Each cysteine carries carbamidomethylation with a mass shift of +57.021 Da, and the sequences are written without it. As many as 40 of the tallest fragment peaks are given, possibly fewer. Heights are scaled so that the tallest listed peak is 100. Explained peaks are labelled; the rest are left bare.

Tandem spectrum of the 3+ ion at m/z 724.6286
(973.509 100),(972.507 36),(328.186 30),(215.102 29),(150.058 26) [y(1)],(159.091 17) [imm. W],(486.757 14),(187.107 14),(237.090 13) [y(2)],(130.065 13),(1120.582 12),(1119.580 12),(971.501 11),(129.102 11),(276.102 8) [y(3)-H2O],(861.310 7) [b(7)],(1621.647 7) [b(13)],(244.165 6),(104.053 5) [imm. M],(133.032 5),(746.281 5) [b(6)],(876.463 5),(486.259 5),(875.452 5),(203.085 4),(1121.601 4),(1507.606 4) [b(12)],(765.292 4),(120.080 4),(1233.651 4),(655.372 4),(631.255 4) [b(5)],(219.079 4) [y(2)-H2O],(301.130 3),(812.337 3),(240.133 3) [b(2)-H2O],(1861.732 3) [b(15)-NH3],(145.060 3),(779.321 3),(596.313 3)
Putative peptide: KEEEDDDM(ox)KELENWAGSM
Match confidence: 90%
Chemical formula: C88H134N22O38S2
Theoretical neutral mass: 2170.8671 Da
Intensity explained: 23%
Observed mass: 2170.864 Da

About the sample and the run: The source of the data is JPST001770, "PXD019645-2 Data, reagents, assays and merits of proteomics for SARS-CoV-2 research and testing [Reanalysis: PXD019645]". The digest was prepared with trypsin. The instrument in this experiment was Orbitrap Fusion Lumos.